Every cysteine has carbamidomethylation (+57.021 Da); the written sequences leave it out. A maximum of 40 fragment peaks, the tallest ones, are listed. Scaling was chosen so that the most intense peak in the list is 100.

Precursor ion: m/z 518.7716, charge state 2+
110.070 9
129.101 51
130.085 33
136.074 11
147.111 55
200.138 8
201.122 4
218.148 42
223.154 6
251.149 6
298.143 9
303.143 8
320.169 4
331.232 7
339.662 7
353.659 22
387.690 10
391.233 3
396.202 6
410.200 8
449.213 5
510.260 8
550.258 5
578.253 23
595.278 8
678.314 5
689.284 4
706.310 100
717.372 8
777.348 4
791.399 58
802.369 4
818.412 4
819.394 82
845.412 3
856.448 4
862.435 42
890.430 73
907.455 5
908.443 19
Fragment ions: 147.11 -> y1 +K; 218.15 -> y2 +A; 331.23 -> y3 +L; 717.37 -> y6 +EEQ; 320.17 -> b2 +YR; 449.21 -> b3 +E; 578.25 -> b4 +E; 706.31 -> b5 +Q; 353.66 -> b5++; 819.39 -> b6 +L; 410.20 -> b6++; 890.43 -> b7 +A; 129.10 -> y1-H2O; 130.09 -> y1-NH3; 200.14 -> y2-H2O; 201.12 -> y2-NH3; 856.45 -> y7-NH3; 303.14 -> b2-NH3; 689.28 -> b5-NH3; 802.37 -> b6-NH3; 550.26 -> a4; 678.31 -> a5; 791.40 -> a6; 862.44 -> a7; 510.26 -> precursor-NH3++; 136.07 -> immonium Y
Sequence: YREEQLAK (prob. 99%)
Theoretical neutral mass: 1035.5349 Da
Mass error: -6.0 ppm
Share of listed intensity explained: 87%
Observed mass: 1035.529 Da

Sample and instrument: The sample was prepared from Flavobacterium johnsoniae UW101. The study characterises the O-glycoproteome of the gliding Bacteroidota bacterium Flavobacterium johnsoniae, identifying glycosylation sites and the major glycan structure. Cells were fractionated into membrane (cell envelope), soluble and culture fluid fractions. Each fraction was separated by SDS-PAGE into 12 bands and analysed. Sample conditions: strain: UW101; material: soluble fraction; extract: SDS-PAGE gel bands, trypsin digest. Proteolysis: trypsin. Tandem mass spectra were obtained on Orbitrap Fusion Lumos.